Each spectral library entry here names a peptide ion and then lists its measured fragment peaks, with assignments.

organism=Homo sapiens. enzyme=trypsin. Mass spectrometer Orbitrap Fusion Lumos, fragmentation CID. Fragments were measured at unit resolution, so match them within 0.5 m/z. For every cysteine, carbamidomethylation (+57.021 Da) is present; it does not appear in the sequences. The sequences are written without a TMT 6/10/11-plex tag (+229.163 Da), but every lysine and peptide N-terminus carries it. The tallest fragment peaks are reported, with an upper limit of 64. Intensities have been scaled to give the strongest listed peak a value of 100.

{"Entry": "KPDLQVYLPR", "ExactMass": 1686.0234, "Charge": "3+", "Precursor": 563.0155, "data": [[1101.60, 3, "y9 iso1"], [1100.67, 13, "y9"], [889.56, 7, "y7 iso1"], [888.55, 38, "y7"], [775.51, 5, "y6"], [767.05, 14], [766.24, 19], [765.24, 31], [758.60, 1], [757.82, 3], [756.61, 4], [729.45, 4], [708.54, 16, "b8(2+)"], [694.47, 1], [651.98, 22, "b7(2+)"], [647.44, 7, "y5"], [644.42, 1], [643.36, 1], [642.44, 2], [641.42, 2], [638.02, 2], [587.45, 5, "b1"], [570.46, 10, "b6(2+)"], [557.24, 7, "p-H2O(3+)"], [550.90, 3, "y9(2+)"], [549.19, 2, "y4 iso1"], [548.36, 7, "y4"], [542.11, 2], [530.64, 1], [527.08, 1], [522.08, 3], [520.89, 20, "b5(2+)"], [506.98, 4], [456.81, 5, "b4(2+)"], [400.27, 100, "b3(2+)"], [385.30, 1, "y3"], [364.31, 3], [351.47, 3], [294.22, 12, "b1(2+)"], [280.26, 11], [272.20, 2, "y2"], [255.18, 3, "y2-NH3"], [230.20, 7]]}
Reliability: confident

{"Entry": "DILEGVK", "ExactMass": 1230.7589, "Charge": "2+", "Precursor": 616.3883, "data": [[1106.68, 7], [1077.66, 40], [1076.65, 31], [1075.68, 23], [1074.68, 48], [1073.66, 36], [1059.68, 5], [1057.69, 5], [1002.65, 26], [887.66, 44, "y6"], [874.53, 8], [856.50, 45, "b6"], [847.15, 5], [845.65, 6], [838.47, 24, "b6-H2O"], [828.52, 11, "a6"], [800.60, 5], [774.55, 60, "y5"], [757.47, 23, "b5"], [745.50, 16], [744.48, 6], [743.48, 6], [728.51, 4], [725.34, 12], [701.30, 5, "b4 iso1"], [700.46, 72, "b4"], [661.41, 44, "y4"], [643.46, 8, "y4-H2O"], [610.35, 6], [607.46, 42, "p-H2O(2+)"], [602.42, 5], [601.65, 6], [600.51, 20], [599.43, 14], [598.45, 28], [597.33, 18], [596.45, 4], [595.25, 16], [594.19, 8], [591.76, 10], [589.35, 6], [584.74, 17], [571.40, 43, "b3"], [543.50, 5, "a3"], [532.41, 92, "y3"], [530.43, 6], [517.35, 5], [503.36, 7], [489.37, 33], [486.25, 5], [475.36, 11, "y2"], [469.27, 10], [458.31, 40, "b2"], [441.24, 11], [430.22, 21, "a2"], [389.27, 4], [376.34, 100, "y1"], [371.63, 12], [364.40, 7], [359.32, 4, "y1-NH3"], [345.23, 56, "b1"], [273.20, 5], [248.17, 5], [230.20, 17]]}
Reliability: confident

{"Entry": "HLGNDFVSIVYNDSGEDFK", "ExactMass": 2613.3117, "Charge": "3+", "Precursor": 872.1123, "data": [[1403.71, 14], [1402.68, 12, "y10"], [1312.73, 17], [1311.73, 15, "b10"], [1304.66, 30, "y9 iso1"], [1303.66, 38, "y9"], [1287.63, 8, "y9-NH3 iso1"], [1286.62, 8, "y9-NH3"], [1213.73, 12, "b9 iso1"], [1212.77, 13, "b9"], [1141.58, 21, "y8 iso1"], [1140.62, 32, "y8"], [1123.53, 6, "y8-NH3"], [1121.13, 10], [1120.46, 46, "b18(2+)"], [1106.55, 6], [1047.10, 32], [1046.43, 7, "b17(2+)"], [1027.49, 14, "y7 iso1"], [1026.52, 22, "y7"], [1013.64, 10, "b7 iso1"], [1012.63, 14, "b7"], [1008.52, 6, "y7-H2O"], [989.47, 51, "b16(2+)"], [981.16, 19], [915.95, 8], [912.53, 15, "y6 iso1"], [911.54, 28, "y6"], [896.53, 18], [860.77, 12], [854.57, 8], [853.06, 46], [852.42, 15, "b13(2+)"], [851.39, 6, "y13(2+)"], [843.95, 7], [825.51, 13, "y5 iso1"], [824.52, 29, "y5"], [795.61, 30], [794.94, 9, "b12(2+)"], [767.50, 15, "y4"], [766.47, 6, "b5"], [759.93, 21], [738.23, 23, "b11(2+)"], [724.29, 6], [702.25, 8, "y10(2+)"], [693.53, 6], [656.70, 82, "b10(2+)"], [652.64, 17, "y9(2+)"], [650.39, 7], [643.60, 7, "y9-H2O(2+)"], [639.41, 11, "y3 iso1"], [638.42, 30, "y3"], [607.13, 30, "b9(2+)"], [598.09, 100, "b9-H2O(2+)"], [593.20, 12], [550.61, 22, "b8(2+)"], [541.52, 85], [524.42, 7, "y2 iso1"], [523.41, 19, "y2"], [506.98, 19, "b7(2+)"], [457.47, 12, "b6(2+)"], [443.51, 6], [383.89, 12, "b5(2+)"], [376.33, 23, "y1"]]}
Reliability: confident